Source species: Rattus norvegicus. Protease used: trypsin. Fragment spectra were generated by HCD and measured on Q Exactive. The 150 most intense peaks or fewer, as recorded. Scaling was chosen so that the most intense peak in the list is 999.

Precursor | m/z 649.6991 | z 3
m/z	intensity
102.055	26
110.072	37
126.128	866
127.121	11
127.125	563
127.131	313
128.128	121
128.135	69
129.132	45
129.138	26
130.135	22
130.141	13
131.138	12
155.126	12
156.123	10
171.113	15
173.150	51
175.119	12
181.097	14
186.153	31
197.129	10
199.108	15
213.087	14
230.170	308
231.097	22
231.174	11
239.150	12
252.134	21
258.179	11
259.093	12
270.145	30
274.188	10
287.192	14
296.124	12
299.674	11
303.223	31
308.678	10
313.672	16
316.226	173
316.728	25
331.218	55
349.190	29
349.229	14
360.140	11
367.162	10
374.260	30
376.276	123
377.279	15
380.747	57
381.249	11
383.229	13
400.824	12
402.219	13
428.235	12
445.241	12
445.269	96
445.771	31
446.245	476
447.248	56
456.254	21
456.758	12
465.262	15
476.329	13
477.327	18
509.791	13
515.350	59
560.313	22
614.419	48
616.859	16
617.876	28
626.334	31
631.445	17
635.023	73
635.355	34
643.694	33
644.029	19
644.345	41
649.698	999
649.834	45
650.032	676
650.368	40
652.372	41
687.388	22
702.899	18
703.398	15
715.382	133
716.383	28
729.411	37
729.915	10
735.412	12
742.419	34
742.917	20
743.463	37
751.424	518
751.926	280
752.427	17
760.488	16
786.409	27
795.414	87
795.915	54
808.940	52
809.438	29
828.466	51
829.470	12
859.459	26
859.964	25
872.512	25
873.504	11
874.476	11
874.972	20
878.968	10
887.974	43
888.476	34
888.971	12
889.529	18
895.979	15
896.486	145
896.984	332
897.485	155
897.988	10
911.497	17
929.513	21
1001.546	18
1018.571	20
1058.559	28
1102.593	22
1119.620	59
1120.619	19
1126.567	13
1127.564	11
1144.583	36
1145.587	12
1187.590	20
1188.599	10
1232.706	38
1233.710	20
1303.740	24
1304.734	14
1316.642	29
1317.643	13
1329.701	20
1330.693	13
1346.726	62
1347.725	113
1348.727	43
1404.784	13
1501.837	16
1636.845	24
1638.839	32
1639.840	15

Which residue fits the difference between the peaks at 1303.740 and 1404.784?
The difference is 101.044, which corresponds to threonine (T), residue mass 101.048.

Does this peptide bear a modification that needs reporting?
Yes, it has a TMT 6/10/11-plex tag on the N-terminus and a TMT 6/10/11-plex tag on K13.

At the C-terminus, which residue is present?
Lysine (K)

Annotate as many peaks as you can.
immonium E 102.06
tag reporter 126.13
tag reporter 127.12
tag reporter 127.13
tag reporter 127.13
tag reporter 128.13
tag reporter 128.14
tag reporter 129.13
tag reporter 129.14
tag reporter 130.14
tag reporter 130.14
tag reporter 131.14
int PT-CO 171.11
int PT-H2O 181.10
int PT 199.11
int DP 213.09
intact tag 230.17
int TE 231.10
intact tag isotope 231.17
int PTA-H2O 252.13
y2-NH3++ 258.18
int EE 259.09
int PTA 270.15
a1+ 303.22
y3++ 316.23
y3++ isotope 316.73
b1+ 331.22
int TEE 360.14
y1+ 376.28
y1+ isotope 377.28
y4++ 380.75
y4++ isotope 381.25
int PTAL 383.23
b2-H2O+ 428.24
y5++ 445.27
y5++ isotope 445.77
b2+ 446.25
b2+ isotope 447.25
y6++ 509.79
y2-NH3+ 515.35
y7++ 560.31
y3-NH3+ 614.42
y8++ 616.86
b4-H2O+ 626.33
y3+ 631.45
prec-H2O+++ 643.69
prec-H2O+++ isotope 644.03
b4+ 644.35
prec+++ 649.70
prec+++ isotope 650.03
prec+++ 2nd isotope 650.37
y9++ 652.37
a5+ 687.39
y10++ 702.90
y10++ isotope 703.40
b5+ 715.38
b5+ isotope 716.38
y11-H2O++ 742.42
y11-H2O++ isotope 742.92
y4-NH3+ 743.46
y11++ 751.42
y11++ isotope 751.93
y11++ 2nd isotope 752.43
y4+ 760.49
b12++ 786.41
y12++ 808.94
y12++ isotope 809.44
b6+ 828.47
b6+ isotope 829.47
y5+ 889.53
b7-H2O+ 911.50
b7+ 929.51
y6-NH3+ 1001.55
y6+ 1018.57
b8+ 1058.56
y7-NH3+ 1102.59
y7+ 1119.62
y7+ isotope 1120.62
b9+ 1187.59
b9+ isotope 1188.60
y8+ 1232.71
y8+ isotope 1233.71
y9+ 1303.74
y9+ isotope 1304.73
b10+ 1316.64
b10+ isotope 1317.64
y10+ 1404.78
y11+ 1501.84

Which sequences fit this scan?
* [+229.1629]-TDPTALTEEEVRK[+229.1629] (confidence 99%)

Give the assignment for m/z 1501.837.
The peak at m/z 1501.837 is the ion y11+, which here means the last 11 residues (PTALTEEEVRK), charge 1+.

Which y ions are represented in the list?
y1, y3, y4, y5, y6, y7, y8, y9, y10, y11 and y12.

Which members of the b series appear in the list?
b1, b2, b4, b5, b6, b7, b8, b9, b10 and b12.